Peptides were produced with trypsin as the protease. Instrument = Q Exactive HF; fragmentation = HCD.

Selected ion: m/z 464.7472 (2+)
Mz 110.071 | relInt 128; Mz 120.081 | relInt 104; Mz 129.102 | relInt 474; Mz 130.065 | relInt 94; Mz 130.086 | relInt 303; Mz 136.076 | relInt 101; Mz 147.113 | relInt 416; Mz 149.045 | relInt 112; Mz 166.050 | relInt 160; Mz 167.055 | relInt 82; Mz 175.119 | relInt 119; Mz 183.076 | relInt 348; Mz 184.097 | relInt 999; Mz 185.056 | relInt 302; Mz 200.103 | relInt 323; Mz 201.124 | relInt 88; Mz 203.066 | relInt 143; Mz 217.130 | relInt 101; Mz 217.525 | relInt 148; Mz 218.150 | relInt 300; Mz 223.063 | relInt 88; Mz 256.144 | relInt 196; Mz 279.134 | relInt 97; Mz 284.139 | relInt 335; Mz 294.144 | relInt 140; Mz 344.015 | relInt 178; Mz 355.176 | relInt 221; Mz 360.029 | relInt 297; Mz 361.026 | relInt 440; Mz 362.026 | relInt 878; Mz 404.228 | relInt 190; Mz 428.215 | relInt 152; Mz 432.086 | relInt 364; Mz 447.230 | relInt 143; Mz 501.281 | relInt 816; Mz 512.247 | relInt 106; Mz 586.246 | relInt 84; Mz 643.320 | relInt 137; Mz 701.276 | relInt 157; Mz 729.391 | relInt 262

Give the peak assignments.
147.113 → y1 +K
218.150 → y2 +A
404.228 → y3 +W
501.281 → y4 +P
729.391 → y5 +K(succ)
200.103 → b2 +AQ
428.215 → b3 +K(succ)
129.102 → y1-H2O
130.086 → y1-NH3
201.124 → y2-NH3
183.076 → b2-NH3
355.176 → internal PWA
512.247 → internal K(succ)PW

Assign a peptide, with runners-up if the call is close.
AQK(succ)PWAK, probability 0.99